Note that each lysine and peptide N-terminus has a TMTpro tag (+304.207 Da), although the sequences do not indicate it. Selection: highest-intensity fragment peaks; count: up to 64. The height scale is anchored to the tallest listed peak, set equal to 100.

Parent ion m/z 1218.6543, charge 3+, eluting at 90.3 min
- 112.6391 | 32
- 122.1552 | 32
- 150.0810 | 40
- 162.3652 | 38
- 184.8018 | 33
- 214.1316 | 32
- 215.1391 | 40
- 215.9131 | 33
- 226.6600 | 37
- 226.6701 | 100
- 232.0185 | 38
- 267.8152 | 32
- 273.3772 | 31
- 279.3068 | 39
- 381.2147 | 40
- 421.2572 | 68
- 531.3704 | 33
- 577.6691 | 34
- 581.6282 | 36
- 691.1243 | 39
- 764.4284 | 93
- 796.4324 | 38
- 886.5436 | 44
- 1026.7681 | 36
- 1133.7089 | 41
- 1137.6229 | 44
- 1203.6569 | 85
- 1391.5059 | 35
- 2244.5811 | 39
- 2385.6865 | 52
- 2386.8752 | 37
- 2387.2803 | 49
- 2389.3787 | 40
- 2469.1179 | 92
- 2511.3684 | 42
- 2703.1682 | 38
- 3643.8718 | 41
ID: MLSQPYLLDPSITLGQYVQPQGVSVVDFVR - 60%
Observed mass: 3652.941 Da
Peaks accounted for: {"y3": 421.2572, "b4": 764.4284, "b7": 1137.6229}

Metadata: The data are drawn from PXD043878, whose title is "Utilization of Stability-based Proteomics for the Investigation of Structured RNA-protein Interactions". The sample analysed here came from Homo sapiens. Digestion of the proteins employed trypsin. The spectra come from Orbitrap Exploris 480, and fragmentation was by HCD.